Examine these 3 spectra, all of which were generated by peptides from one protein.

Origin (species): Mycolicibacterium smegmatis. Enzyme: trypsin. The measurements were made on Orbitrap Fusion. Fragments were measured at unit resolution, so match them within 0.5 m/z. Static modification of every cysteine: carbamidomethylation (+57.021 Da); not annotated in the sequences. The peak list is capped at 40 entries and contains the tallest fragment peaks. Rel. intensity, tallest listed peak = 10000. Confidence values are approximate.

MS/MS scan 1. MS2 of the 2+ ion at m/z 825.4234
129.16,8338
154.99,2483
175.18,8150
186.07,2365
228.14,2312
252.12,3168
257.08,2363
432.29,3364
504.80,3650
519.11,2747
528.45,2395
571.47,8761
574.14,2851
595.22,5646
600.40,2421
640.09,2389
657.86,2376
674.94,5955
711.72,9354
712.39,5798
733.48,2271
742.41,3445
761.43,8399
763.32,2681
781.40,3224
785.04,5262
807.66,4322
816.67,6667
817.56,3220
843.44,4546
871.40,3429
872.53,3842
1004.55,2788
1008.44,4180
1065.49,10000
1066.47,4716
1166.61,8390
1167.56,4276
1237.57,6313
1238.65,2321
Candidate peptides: {"KVGQATGHEFYASVR": "secure, 99%"}
Peak annotations: y(1) 175.18 | b(2) 228.14 | a(3) or y(2)-NH3 257.08 | y(4) 432.29 | y(8)²⁺ 504.80 | b(10)²⁺ 528.45 | y(5) 595.22 | y(13)²⁺ 711.72 | y(6) 742.41 | y(14)²⁺ or b(8)-H2O 761.43 | parent-H2O²⁺ 816.67 | y(7) 871.40 | y(8) 1008.44 | y(9) 1065.49 | y(9) isotope 1066.47 | y(10) 1166.61 | y(10) isotope 1167.56 | y(11) 1237.57 | y(11) isotope 1238.65

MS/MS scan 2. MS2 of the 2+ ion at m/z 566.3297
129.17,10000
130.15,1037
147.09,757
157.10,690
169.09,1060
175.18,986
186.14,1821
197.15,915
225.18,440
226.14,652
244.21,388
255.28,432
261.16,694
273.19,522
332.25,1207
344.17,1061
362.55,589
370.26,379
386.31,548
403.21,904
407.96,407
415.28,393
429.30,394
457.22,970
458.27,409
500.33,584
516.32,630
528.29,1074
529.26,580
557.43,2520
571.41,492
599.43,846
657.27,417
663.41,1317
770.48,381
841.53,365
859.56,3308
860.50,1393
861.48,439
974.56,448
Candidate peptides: {"SGKPVFLAANK": "secure, 99%"}
Peak annotations: y(1)-H2O 129.17 | y(1) 147.09 | y(2)-NH3 244.21 | b(3)-H2O 255.28 | y(2) 261.16 | b(3) 273.19 | y(3) 332.25 | b(4) 370.26 | y(4)-NH3 386.31 | y(4) 403.21 | y(5) 516.32 | parent-H2O²⁺ 557.43 | b(6)-NH3 599.43 | y(6) 663.41 | y(8)-H2O 841.53 | y(8) 859.56 | y(8) isotope 860.50

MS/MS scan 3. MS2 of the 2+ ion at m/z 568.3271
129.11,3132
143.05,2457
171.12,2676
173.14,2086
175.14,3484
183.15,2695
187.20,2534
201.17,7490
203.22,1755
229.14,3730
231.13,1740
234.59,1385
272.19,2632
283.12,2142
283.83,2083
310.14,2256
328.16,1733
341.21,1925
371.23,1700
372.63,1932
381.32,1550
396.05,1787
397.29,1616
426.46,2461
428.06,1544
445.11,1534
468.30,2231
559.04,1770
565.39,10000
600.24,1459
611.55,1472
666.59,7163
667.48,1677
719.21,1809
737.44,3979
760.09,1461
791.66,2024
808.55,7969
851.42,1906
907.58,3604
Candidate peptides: {"EVVAATPPPVR": "secure, 99%"}
Peak annotations: y(1) 175.14 | a(2) 201.17 | b(2) 229.14 | y(5)²⁺ 283.12 | b(3)-H2O 310.14 | b(3) 328.16 | y(3) 371.23 | b(4)-H2O 381.32 | y(4) 468.30 | y(5) 565.39 | y(6) 666.59 | y(6) isotope 667.48 | y(7) 737.44 | y(8) 808.55 | y(9) 907.58

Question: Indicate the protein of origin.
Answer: GTPase Der (engA, I7FF59).

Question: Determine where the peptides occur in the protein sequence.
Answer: SGKPVFLAANK (142-152), KVGQATGHEFYASVR (270-284), EVVAATPPPVR (397-407).

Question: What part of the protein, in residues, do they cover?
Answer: In residues: 37 of 471, or 8%.